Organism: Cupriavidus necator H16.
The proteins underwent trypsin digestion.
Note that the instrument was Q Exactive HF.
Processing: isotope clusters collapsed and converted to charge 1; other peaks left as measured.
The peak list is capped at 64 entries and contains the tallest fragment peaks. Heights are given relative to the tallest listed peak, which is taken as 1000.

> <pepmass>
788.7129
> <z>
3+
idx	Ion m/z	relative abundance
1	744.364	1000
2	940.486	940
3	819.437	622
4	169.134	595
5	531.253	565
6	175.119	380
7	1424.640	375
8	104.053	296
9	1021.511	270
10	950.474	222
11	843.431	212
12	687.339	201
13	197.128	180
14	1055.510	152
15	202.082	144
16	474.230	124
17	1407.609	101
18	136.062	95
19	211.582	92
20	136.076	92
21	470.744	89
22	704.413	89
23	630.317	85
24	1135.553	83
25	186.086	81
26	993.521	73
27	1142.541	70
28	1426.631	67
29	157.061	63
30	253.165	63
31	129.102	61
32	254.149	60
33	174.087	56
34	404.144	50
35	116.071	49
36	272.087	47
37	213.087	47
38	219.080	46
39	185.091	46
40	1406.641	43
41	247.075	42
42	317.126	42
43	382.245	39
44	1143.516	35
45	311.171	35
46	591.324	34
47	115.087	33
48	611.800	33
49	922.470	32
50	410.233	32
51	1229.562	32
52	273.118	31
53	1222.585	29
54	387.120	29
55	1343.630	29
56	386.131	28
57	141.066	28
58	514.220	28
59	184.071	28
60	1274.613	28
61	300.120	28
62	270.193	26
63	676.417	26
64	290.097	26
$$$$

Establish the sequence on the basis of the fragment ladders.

The neutral mass calculated from the precursor m/z 788.7129 and charge 3+ is 2363.117 Da.

y series, reading in from the C-terminus, initial value water plus a proton (19.018):
y1 175.119: +156.101 = R
y? 474.230: +299.111 = an open gap
y? 531.253: +57.023 = G
y? 630.317: +99.064 = V
y? 687.339: +57.022 = G
y? 744.364: +57.025 = G
y? 843.431: +99.067 = V
y? 940.486: +97.055 = P
y? 1055.510: +115.024 = D
y? 1142.541: +87.031 = S
y? 1229.562: +87.021 = S
Final y -> MH+: 1134.56 = an open gap

Series: b; read from: N-terminus; start: a proton (1.007):
b2 270.193: +269.186 = a gap consistent with L/I + R
b? 591.324: +321.131 = an open gap
b? 704.413: +113.089 = L/I
b? 819.437: +115.024 = D
b? 950.474: +131.037 = M
b? 1021.511: +71.037 = A
b? 1135.553: +114.042 = N
b? 1222.585: +87.032 = S
b? 1424.640: +202.055 = a gap consistent with D + S

Together the steps give <gap 269.186><gap 321.131>LDMANSSDPVGGVG<gap 299.111>R, with each open stretch written as its mass. Any L could be I.

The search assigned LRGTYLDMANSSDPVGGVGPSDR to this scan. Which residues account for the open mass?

Gap 269.186 -> LR (269.185)
Gap 321.131 -> GTY (321.132)
Gap 299.111 -> PSD (299.112)
The peptide's calculated mass is 2363.118 Da.

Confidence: secure, 99%
Peak annotations: [(104.053, "imm(M)"), (136.076, "imm(Y)"), (169.134, "int(PV-CO)"), (174.087, "int(NS-CO)"), (175.119, "y1"), (184.071, "int(NS-H2O)"), (185.091, "int(PS)"), (186.086, "int(AN)"), (197.128, "int(PV)"), (202.082, "int(NS)"), (213.087, "int(DP)"), (219.080, "int(DM-CO)"), (247.075, "int(DM)"), (253.165, "b2-NH3"), (254.149, "int(PVG)"), (270.193, "b2"), (272.087, "int(SSD-H2O)"), (273.118, "y2-NH3"), (290.097, "int(SSD)"), (300.120, "int(SDP)"), (311.171, "int(PVGG)"), (317.126, "int(MAN)"), (470.744, "y10++"), (474.230, "y4"), (514.220, "y5-NH3"), (531.253, "y5"), (591.324, "b5"), (611.800, "b11++"), (630.317, "y6"), (676.417, "a6"), (687.339, "y7"), (704.413, "b6"), (744.364, "y8"), (819.437, "b7"), (843.431, "y9"), (922.470, "y10-H2O"), (940.486, "y10"), (950.474, "b8"), (993.521, "a9"), (1021.511, "b9"), (1055.510, "y11"), (1135.553, "b10"), (1142.541, "y12"), (1222.585, "b11"), (1229.562, "y13"), (1343.630, "y14"), (1406.641, "b13-H2O"), (1407.609, "b13-NH3"), (1424.640, "b13")]